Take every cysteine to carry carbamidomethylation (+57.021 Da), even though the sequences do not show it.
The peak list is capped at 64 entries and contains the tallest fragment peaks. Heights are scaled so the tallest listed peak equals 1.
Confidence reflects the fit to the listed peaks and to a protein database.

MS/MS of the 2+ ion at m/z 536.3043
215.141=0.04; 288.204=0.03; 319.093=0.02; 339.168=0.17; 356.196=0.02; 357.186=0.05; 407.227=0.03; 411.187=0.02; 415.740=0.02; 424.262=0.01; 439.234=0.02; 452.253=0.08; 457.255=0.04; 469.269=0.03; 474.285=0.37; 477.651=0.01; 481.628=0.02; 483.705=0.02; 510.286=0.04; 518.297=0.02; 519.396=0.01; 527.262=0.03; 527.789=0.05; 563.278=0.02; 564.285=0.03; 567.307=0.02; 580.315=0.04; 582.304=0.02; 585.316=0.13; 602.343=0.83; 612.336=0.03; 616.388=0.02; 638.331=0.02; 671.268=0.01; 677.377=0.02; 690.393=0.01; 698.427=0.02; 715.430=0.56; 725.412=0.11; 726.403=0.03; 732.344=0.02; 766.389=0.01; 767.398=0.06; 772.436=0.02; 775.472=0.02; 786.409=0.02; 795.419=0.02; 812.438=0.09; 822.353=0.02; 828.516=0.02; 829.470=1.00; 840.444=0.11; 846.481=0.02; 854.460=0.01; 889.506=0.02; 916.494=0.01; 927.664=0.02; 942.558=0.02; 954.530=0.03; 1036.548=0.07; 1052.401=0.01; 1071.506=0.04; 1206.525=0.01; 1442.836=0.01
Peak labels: [(215.141, "a(2)"), (288.204, "y(2)"), (339.168, "b(3)-H2O"), (356.196, "NLQ internal"), (452.253, "b(4)-H2O"), (457.255, "y(3)-NH3"), (474.285, "y(3)"), (527.789, "prec-NH3^2"), (580.315, "b(5)-H2O"), (585.316, "y(4)-NH3"), (602.343, "y(4)"), (715.430, "y(5)"), (766.389, "b(6)-H2O"), (812.438, "y(6)-NH3"), (829.470, "y(6)"), (942.558, "y(7)")]
ID: ELNLQWLR
Confidence: 99%
Other contenders: none in contention
Modified residues: none | Precursor error: +6.3 ppm | Matched intensity: 73% | Bonds covered: 6 of 7 | Precursor neutral mass: 1070.594 Da | Order not fixed by the main ion series: L7-R8

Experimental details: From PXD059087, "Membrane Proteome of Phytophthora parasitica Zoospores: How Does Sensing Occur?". The sample is from Phytophthora nicotianae. Conditions of this sample: material: zoospore flagella membrane fraction; time: zoospore stage; medium: V8 liquid medium, then 2% water agar for 7 days, zoospores released in water; extract: membrane-enriched (Mem-PER), SDS-PAGE gel band in-gel tryptic digest. Enzymatic digestion was performed using trypsin. MS used: timsTOF Pro.